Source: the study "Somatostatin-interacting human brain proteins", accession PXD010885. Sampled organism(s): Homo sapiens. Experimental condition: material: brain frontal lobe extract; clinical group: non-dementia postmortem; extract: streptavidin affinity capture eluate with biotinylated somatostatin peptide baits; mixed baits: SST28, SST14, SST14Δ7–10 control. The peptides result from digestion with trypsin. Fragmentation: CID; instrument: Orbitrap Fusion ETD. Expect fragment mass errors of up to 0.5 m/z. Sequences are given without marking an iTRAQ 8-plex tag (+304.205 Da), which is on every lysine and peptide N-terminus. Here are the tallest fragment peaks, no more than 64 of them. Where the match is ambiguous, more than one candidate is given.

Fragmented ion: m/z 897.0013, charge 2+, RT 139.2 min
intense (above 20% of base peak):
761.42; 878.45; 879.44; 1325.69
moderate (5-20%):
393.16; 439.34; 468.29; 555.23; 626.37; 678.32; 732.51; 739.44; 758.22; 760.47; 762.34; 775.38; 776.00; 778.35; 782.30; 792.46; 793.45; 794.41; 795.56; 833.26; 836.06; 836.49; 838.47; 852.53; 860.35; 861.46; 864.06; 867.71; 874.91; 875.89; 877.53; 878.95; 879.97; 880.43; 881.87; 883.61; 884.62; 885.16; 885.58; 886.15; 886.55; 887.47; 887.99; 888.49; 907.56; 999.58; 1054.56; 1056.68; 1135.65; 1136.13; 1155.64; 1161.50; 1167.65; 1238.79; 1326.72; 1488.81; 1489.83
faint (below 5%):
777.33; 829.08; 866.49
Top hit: YSALFLGVAYGATR
Probability correct: 99%
Modified residues: only the fixed ones
Calculated mass: 1791.9826 Da
Mass error: +3.0 ppm
Share of listed intensity explained: 23%
Backbone bonds with an ion: 8 of 13
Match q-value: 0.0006
Observed mass: 1791.988 Da
Order taken from the database: A9-R14
Annotation: 468.29 is b1, 555.23 is b2, 626.37 is b3, 739.44 is b4, 777.33 is y8-NH3, 794.41 is y8, 886.55 is b5, 887.99 is prec-H2O(2+), 907.56 is y9, 999.58 is b6, 1054.56 is y10, 1056.68 is b7, 1155.64 is b8, 1167.65 is y11, 1238.79 is y12, 1325.69 is y13, 1326.72 is y13 iso1